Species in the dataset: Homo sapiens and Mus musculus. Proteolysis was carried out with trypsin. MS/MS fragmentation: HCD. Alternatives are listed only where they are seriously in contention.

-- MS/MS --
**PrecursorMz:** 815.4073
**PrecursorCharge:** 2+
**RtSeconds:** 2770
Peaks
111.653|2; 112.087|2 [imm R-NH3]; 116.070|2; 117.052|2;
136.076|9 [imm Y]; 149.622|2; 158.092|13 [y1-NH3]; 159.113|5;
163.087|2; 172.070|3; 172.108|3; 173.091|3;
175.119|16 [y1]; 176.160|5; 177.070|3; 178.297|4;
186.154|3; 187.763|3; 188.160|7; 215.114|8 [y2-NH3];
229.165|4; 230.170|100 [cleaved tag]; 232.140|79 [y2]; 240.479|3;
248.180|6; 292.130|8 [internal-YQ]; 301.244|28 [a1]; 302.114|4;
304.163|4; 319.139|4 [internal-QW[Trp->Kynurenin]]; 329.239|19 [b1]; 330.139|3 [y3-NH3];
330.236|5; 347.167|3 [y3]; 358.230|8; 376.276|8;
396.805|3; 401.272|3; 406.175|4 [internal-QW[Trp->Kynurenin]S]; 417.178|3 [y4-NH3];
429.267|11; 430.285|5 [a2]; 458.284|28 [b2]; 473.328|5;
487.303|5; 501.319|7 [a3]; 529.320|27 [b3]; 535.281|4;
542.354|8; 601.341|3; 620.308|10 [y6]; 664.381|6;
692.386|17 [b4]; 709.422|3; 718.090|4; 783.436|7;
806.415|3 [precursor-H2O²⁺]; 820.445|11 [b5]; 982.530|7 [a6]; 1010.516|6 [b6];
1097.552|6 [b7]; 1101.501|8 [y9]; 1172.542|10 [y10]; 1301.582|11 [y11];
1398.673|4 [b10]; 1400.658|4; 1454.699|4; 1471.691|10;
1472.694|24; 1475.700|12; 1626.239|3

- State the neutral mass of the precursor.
  From (m/z − 1.00728) × 2 we get 1628.800 Da.

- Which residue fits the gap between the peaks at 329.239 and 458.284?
  The two peaks differ by 129.045; this matches glutamate (E), residue mass 129.043.

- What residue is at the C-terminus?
  It is arginine (R).

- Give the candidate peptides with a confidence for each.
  {"[TMT6plex]-VEAYQW[Trp->Kynurenin]SVSDGR": "90%"}

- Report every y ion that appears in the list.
  y1, y2, y3, y6, y9, y10 and y11.